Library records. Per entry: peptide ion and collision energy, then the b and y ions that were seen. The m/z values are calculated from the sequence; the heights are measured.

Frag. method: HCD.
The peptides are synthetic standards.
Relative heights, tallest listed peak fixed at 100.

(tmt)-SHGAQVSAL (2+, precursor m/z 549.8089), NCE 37
132.102	5	y1
203.139	6	y2
290.171	1	y3
291.664	16	b4^2+
317.202	2	b1
355.693	100	b5^2+
405.227	12	b6^2+
448.743	8	b7^2+
454.261	8	b2
484.262	2	b8^2+
511.283	6	b3
582.320	32	b4
710.378	21	b5
809.447	4	b6

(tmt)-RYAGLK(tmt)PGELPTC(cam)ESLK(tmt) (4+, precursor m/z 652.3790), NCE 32
245.184	3	y2^2+
288.700	2	y3^2+
376.276	91	y1
383.250	3	b6^3+
386.271	2	b1
433.236	10	y5^2+
434.608	1	b8^3+
477.622	50	b9^3+
483.760	2	y6^2+
489.360	52	y2
515.317	59	b10^3+
532.286	32	y7^2+
547.668	31	b11^3+
574.371	24	b6^2+
576.392	97	y3
581.350	47	b12^3+
588.828	3	y8^2+
634.694	29	b13^3+
651.408	3	b8^2+
663.048	2	y14^3+
677.708	71	b14^3+
705.434	52	y4
706.719	40	b15^3+
715.930	86	b9^2+
730.387	2	y11^2+
744.413	6	b16^3+
772.472	100	b10^2+
790.477	1	b5
820.998	3	b11^2+
865.465	36	y5
871.522	27	b12^2+
951.537	5	b13^2+
966.513	18	y6
1016.059	9	b14^2+
1059.575	7	b15^2+
1063.566	12	y7
1147.735	1	b6
1176.650	1	y8

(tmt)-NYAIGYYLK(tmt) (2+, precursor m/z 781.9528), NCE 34
344.213	61	b1
376.276	76	y1
489.360	35	y2
507.276	57	b2
578.314	100	b3
652.423	37	y3
691.398	65	b4
748.419	33	b5
815.486	22	y4
872.508	90	y5
911.482	31	b6
985.592	34	y6
1056.629	29	y7
1074.546	22	b7
1187.630	16	b8
1219.692	20	y8

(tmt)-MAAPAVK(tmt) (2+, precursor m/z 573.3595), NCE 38
322.221	3	y4^2+
361.211	48	b1
376.276	46	y1
432.248	67	b2
503.285	79	b3
546.381	7	y3
600.338	3	b4
643.434	100	y4
671.375	20	b5
714.471	28	y5
770.443	16	b6
785.508	27	y6

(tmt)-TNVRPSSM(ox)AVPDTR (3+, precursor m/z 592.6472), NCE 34
175.119	3	y1
276.167	100	y2
350.719	3	b4^2+
445.261	1	b2
488.246	2	y4
544.329	1	b3
587.315	2	y5
595.313	3	b9^2+
644.848	9	b10^2+
658.352	1	y6
750.888	41	b12^2+

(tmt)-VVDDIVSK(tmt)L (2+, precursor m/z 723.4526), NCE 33
329.239	96	b1
428.307	43	b2
489.360	16	y2
543.334	95	b3
576.392	48	y3
657.905	88	b8^2+
658.361	100	b4
675.460	39	y4
771.445	32	b5
788.544	63	y5
870.513	25	b6
903.571	53	y6
957.545	9	b7
1018.598	28	y7
1117.667	47	y8

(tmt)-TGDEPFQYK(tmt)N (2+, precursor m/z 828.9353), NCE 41
331.218	14	b1
388.239	4	b2
490.319	12	y2
503.266	100	b3
632.309	43	b4
653.382	13	y3
729.362	7	b5
762.909	3	b9^2+
781.441	9	y4
876.430	13	b6
928.509	4	y5
1004.489	23	b7
1025.562	15	y6
1167.552	7	b8

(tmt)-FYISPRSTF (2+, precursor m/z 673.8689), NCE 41
166.086	39	y1
267.134	28	y2
377.239	64	b1
497.290	18	b6^2+
510.267	4	y4
540.302	100	b2
591.329	9	b8^2+
607.320	29	y5
653.386	83	b3
694.352	19	y6
740.418	87	b4
807.436	25	y7
970.499	53	y8
993.572	5	b6

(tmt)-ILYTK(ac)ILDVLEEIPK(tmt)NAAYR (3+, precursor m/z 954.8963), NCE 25
175.119	15	y1
343.254	50	b1
456.338	19	b2
502.323	48	b6^2+
524.809	57	y7^2+
558.865	31	b7^2+
581.351	56	y8^2+
616.379	41	b8^2+
619.402	32	b3
645.872	30	y9^2+
665.913	36	b9^2+
710.393	18	y10^2+
722.455	45	b10^2+
766.935	21	y11^2+
786.976	17	b11^2+
816.470	100	y12^2+
890.555	24	b5
930.525	28	y14^2+
987.067	26	y15^2+
1003.639	32	b6
1048.610	94	y7
1122.644	20	y17^2+
1204.175	31	y18^2+
1231.750	44	b8
1260.717	62	y19^2+
1344.785	13	b19^2+

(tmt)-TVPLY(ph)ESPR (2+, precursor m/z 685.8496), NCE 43
175.119	34	y1
272.172	50	y2
331.218	100	b1
359.204	37	y3
430.286	80	b2
471.210	6	y7^2+
488.246	6	y4
527.339	3	b3
640.423	30	b4
731.276	6	y5
844.360	4	y6
883.453	6	b5
941.413	42	y7
1012.495	4	b6
1040.481	10	y8
1099.527	2	b7